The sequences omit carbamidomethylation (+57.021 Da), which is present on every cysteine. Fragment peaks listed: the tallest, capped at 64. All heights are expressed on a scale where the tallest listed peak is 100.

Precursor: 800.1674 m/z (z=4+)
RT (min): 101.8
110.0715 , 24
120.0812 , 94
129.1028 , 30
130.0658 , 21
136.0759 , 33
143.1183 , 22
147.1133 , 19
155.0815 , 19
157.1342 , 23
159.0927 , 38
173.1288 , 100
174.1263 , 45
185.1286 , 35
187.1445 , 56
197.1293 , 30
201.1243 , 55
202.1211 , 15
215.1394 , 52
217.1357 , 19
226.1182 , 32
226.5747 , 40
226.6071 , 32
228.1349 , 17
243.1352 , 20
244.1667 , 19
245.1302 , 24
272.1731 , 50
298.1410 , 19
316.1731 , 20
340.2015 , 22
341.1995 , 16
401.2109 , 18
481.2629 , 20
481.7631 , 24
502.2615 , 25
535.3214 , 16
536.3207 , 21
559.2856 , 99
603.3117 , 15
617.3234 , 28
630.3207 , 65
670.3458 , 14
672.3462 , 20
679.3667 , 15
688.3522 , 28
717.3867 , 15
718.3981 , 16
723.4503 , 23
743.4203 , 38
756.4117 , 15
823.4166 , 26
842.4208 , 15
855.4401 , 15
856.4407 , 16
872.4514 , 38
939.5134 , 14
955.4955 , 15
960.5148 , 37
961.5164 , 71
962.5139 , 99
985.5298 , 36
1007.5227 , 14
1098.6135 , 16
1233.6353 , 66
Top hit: TLTESLNNGNEATAQEALELLIELAGTEPR 0.90
PTMs: none
Formula: C135H225N37O52
Intensity explained: 24%
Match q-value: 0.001
Neutral mass: 3196.640 Da
Peak identities:
272.1731 y2
401.2109 y3
502.2615 y4
559.2856 y5
630.3207 y6
872.4514 y8
985.5298 y9
1098.6135 y10
215.1394 b2
197.1293 b2-H2O
187.1445 a2

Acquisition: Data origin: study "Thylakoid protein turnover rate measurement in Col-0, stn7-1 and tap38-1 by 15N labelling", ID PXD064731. Derived from Arabidopsis thaliana. Cleaved with trypsin. Fragment spectra were generated by HCD and measured on Orbitrap Exploris 240.